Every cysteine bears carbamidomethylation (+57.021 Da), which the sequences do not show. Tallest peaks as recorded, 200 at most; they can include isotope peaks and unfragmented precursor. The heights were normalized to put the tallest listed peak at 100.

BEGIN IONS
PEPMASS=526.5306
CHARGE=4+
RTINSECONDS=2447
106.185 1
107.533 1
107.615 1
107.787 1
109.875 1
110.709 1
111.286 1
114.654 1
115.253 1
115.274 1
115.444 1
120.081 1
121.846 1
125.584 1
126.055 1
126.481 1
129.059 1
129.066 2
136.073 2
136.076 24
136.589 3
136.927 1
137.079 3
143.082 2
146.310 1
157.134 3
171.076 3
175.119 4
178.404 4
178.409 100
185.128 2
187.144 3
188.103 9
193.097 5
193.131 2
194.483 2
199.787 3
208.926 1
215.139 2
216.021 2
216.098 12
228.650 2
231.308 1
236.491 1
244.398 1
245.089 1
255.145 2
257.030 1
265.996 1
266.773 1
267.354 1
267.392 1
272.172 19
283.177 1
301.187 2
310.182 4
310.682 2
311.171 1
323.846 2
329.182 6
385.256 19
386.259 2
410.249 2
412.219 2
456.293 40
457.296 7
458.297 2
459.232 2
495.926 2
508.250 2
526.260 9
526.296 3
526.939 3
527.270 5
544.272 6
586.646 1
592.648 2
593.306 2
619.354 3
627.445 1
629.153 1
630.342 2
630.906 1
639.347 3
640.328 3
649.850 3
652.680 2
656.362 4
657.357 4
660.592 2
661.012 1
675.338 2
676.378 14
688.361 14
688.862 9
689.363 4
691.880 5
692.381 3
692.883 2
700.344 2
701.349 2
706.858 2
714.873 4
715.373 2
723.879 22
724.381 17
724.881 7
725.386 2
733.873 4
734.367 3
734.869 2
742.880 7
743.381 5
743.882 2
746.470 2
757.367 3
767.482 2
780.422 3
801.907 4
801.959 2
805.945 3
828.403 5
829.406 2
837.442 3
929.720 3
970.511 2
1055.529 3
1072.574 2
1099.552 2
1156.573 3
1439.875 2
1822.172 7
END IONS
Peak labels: 175.12 (y1+); 272.17 (y2+); 136.59 (y2++); 385.26 (y3+); 193.13 (y3++); 456.29 (y4+); 228.65 (y4++); 619.35 (y5+); 310.18 (y5++); 676.38 (y6+); 1072.57 (y10+); 688.36 (y12++); 723.88 (y13++); 780.42 (y14++); 837.44 (y15++); 216.10 (b2+); 329.18 (b3+); 544.27 (b5+); 657.36 (b6+); 593.31 (b11++); 649.85 (b12++); 742.88 (b14++); 255.15 (y2-NH3+); 656.36 (y12-CH4SO++); 691.88 (y13-CH4SO++); 714.87 (y13-H2O++); 311.17 (b3-H2O+); 412.22 (b4-H2O+); 639.35 (b6-H2O+); 640.33 (b6-NH3+); 733.87 (b14-H2O++); 188.10 (a2+); 301.19 (a3+); 157.13 (IA-CO internal); 185.13 (IA internal); 187.14 (TL-CO internal); 215.14 (TL internal); 136.08 (imm Y); 137.08 (imm Y M+1); 310.68 (y5++ M+1); 386.26 (y3+ M+1); 457.30 (y4+ M+1); 458.30 (y4+ M+2); 688.86 (y12++ M+1); 689.36 (y12++ M+2); 692.38 (y13-CH4SO++ M+1); 692.88 (y13-CH4SO++ M+2); 715.37 (y13-H2O++ M+1); 724.38 (y13++ M+1); 724.88 (y13++ M+2); 725.39 (y13++ M+3); 743.38 (b14++ M+1); 743.88 (b14++ M+2)
Interpretation: NTLTNIAM[Oxidation]RPGLEGYALPR [98%]
Modifications: oxidation on M8; Elemental formula: C91H151N27O28S; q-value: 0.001; Protein: DNA replication licensing factor MCM5 (MCM5, P33992); Protein positions: 177-195; Organism: Homo sapiens; Order taken from the database: N1-T2, M8-R9, P10-G11

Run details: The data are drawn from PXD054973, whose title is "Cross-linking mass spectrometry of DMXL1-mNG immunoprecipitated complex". Organism(s): Homo sapiens. The sample: strain: U2OS; material: cells; genotype: DMXL1-mNeonGreen tagged; extract: anti-mNeonGreen immunoprecipitate, DSSO cross-linked peptides. Proteins were proteolysed with trypsin. The peptide ions were fragmented by HCD; the mass spectrometer was Orbitrap Fusion Lumos.